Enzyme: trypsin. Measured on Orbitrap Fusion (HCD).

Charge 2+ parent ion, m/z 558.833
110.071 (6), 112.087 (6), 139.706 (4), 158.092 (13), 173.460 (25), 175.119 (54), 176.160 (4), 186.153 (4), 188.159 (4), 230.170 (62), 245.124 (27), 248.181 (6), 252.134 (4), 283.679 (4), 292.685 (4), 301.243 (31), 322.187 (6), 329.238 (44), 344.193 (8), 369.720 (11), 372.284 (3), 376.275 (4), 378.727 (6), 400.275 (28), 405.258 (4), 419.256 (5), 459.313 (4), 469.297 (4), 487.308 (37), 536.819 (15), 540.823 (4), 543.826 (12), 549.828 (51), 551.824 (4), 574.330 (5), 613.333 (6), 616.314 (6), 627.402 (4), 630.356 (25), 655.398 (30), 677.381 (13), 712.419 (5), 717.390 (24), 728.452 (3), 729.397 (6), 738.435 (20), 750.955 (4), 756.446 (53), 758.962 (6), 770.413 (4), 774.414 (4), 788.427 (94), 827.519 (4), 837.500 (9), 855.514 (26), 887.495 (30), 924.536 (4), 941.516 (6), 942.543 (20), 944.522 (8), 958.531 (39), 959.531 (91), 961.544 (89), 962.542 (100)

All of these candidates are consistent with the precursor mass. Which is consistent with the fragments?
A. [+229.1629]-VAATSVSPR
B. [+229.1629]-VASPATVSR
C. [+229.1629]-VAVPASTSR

B, namely [+229.1629]-VASPATVSR.

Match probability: 0.99
Interpreted peaks:
175.119  y1 +R
630.356  y6
717.390  y7 +S
788.427  y8 +A
329.238  b1 +[+229.1629]-V
400.275  b2 +A
487.308  b3 +S
655.398  b5 +PA
756.446  b6 +T
855.514  b7 +V
942.543  b8 +S
158.092  y1-NH3
245.124  y2-NH3
344.193  y3-NH3
613.333  y6-NH3
770.413  y8-H2O
469.297  b3-H2O
738.435  b6-H2O
837.500  b7-H2O
924.536  b8-H2O
301.243  a1
372.284  a2
459.313  a3
627.402  a5
728.452  a6
827.519  a7
549.828  p-H2O^2+
112.087  Imm-R-NH3
230.170  tag ion
Probable co-eluting peptide: [+229.1629]-DAEALSQR, 2+, precursor 559.80. Ions: y5 574.330, b4 616.314, b5 729.397, y7 774.414